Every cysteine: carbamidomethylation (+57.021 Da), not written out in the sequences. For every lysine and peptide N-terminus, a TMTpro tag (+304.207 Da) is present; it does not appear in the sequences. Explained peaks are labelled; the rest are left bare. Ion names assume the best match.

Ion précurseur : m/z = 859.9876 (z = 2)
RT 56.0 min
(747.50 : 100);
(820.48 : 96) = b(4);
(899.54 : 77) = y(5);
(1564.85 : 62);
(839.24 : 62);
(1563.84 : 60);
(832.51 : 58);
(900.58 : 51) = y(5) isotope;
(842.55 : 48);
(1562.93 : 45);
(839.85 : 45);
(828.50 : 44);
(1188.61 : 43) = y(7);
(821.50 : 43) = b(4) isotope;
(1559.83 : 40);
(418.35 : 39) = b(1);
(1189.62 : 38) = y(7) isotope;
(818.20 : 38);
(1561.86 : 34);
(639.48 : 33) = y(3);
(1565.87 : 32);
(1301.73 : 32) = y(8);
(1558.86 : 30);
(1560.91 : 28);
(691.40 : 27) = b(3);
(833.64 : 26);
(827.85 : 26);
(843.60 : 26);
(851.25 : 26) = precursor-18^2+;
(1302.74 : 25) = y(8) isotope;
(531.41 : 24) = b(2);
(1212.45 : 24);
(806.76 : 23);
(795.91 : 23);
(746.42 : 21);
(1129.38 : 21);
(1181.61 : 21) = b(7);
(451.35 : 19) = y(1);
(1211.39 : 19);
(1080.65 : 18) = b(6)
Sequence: LICEPYTSK [very strong]
Molecular formula: C65[13C]14H129N13[15N]4O22S; Calculated mass: 1717.9570 Da; Bond coverage: 7 of 8; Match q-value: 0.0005; Protein: Prominin-1 (PROM1, O43490); Residues whose order the peaks leave open: P5-Y6

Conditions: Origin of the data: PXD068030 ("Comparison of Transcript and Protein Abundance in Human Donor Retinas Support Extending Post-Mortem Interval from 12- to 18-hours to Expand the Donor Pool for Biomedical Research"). The analysed material came from Homo sapiens. Recorded for this sample: material: retina (macular punch inferior to fovea); mixed in multiplex: post-mortem interval 12 h and 18 h, 7 donors; fraction: high pH fraction 29% acetonitrile. Proteolysis was carried out with trypsin. The fragmentation method was CID, and the measurements were made on Orbitrap Eclipse. Fragment tolerance: 0.5 m/z.